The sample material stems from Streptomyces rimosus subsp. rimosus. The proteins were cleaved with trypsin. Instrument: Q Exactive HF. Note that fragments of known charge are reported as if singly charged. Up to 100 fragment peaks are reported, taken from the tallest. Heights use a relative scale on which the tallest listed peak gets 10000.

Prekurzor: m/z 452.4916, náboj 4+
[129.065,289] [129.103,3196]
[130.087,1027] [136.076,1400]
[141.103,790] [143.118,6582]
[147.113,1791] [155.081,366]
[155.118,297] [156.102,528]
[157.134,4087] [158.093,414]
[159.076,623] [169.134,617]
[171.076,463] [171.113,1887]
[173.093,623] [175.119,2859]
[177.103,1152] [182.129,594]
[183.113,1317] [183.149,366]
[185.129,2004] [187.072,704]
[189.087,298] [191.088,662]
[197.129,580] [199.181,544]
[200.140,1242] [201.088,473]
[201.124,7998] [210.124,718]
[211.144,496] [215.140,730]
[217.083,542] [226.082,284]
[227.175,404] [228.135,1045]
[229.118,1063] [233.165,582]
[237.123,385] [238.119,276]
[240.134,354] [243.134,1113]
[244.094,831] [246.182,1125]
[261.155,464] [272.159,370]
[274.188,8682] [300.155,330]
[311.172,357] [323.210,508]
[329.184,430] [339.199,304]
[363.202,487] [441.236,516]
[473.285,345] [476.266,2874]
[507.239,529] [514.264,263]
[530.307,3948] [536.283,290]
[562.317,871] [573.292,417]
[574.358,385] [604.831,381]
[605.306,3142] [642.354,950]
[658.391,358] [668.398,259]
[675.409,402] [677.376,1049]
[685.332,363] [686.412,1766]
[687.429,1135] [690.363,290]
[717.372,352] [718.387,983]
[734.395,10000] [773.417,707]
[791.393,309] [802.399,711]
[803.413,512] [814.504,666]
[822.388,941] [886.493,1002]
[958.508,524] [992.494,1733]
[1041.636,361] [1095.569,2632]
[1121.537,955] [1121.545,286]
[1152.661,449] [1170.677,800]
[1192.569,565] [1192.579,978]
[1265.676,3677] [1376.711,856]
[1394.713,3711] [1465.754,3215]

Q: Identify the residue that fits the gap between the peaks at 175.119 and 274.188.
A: The gap equals 99.069 and corresponds to valine (V), which has a residue mass of 99.068.

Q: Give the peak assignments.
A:
- y1, 175.119
- y2, 274.188
- y9, 958.508
- y10, 1095.569
- y11²⁺, 604.831
- y12, 1265.676
- y13, 1394.713
- y14, 1465.754
- b2, 229.118
- y1-NH3, 158.093
- y13-H2O, 1376.711
- a2, 201.124
- internal EGL, 300.155

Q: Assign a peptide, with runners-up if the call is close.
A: DLLAEGLHRPTGTGDVR, very high

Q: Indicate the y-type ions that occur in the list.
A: y1, y2, y9, y10, y11, y12, y13 and y14.